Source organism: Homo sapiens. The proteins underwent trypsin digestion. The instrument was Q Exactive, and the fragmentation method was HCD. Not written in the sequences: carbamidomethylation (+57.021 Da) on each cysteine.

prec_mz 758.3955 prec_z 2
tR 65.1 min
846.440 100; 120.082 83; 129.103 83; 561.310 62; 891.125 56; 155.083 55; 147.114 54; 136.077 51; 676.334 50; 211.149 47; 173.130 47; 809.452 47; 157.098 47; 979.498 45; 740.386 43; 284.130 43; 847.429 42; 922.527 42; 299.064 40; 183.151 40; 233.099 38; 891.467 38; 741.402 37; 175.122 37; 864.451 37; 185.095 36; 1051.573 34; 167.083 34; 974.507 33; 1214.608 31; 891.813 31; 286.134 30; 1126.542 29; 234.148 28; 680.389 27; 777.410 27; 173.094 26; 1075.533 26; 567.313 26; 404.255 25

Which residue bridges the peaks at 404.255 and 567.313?
Gap 163.058: tyrosine (Y), residue mass 163.063.

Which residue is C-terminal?
That is lysine (K).

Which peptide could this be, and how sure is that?
ATEYEIELYGISK 0.99

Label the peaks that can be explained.
  129.103 y1-18
  136.077 imm Y
  147.114 y1
  155.083 b2-18
  173.094 b2
  234.148 y2
  284.130 b3-18
  404.255 y4
  567.313 y5
  680.389 y6
  809.452 y7
  922.527 y8
  1051.573 y9
  1214.608 y10

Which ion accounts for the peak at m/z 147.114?
The ion y1 accounts for m/z 147.114: the last residue (K), charge 1+.